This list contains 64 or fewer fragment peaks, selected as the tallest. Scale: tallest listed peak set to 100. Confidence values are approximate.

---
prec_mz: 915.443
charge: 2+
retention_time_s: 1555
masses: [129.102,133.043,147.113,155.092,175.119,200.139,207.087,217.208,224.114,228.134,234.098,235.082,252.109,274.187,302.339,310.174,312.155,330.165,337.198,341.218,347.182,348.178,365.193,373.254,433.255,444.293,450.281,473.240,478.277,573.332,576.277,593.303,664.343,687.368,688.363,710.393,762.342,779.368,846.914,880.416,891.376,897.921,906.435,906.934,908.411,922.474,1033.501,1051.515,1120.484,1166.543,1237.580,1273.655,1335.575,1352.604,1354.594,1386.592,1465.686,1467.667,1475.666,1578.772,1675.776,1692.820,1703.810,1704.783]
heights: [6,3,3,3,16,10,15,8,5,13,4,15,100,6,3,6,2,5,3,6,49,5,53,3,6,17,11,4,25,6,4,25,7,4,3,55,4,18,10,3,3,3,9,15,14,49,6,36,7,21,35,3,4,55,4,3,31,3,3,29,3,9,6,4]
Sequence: HNLIDADEPDHEAVVR - 70%; alternatively HNLLDADEPDHEAVVR - 30%
Mass alone cannot separate the I and L versions.
Ions assigned for the leading candidate: 175.119 (y1), 200.139 (NL-28 internal), 224.114 (a2), 228.134 (NL internal), 234.098 (b2-18), 235.082 (b2-17), 252.109 (b2), 274.187 (y2), 337.198 (a3), 341.218 (NLI internal), 347.182 (b3-18), 365.193 (b3), 373.254 (y3), 444.293 (y4), 450.281 (a4), 478.277 (b4), 573.332 (y5), 576.277 (b5-17), 593.303 (b5), 664.343 (b6), 710.393 (y6), 762.342 (b7-17), 779.368 (b7), 846.914 (y15^2), 880.416 (a8), 891.376 (b8-17), 906.435 (parent-18^2), 906.934 (parent-17^2), 908.411 (b8), 922.474 (y8), 1033.501 (y9-18), 1051.515 (y9), 1120.484 (b10), 1166.543 (y10), 1237.580 (y11), 1335.575 (y12-17), 1352.604 (y12), 1386.592 (b12), 1465.686 (y13), 1578.772 (y14), 1675.776 (y15-17), 1692.820 (y15)

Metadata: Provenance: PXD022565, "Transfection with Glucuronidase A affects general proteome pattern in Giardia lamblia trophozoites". The sample is from Giardia duodenalis assemblage B. Sample conditions: strain: WBC6; material: trophozoites; genotype: wild type (untransfected); medium: modified TYI-S-33. Protease: trypsin. Tandem mass spectra were obtained on Q Exactive HF by means of HCD fragmentation.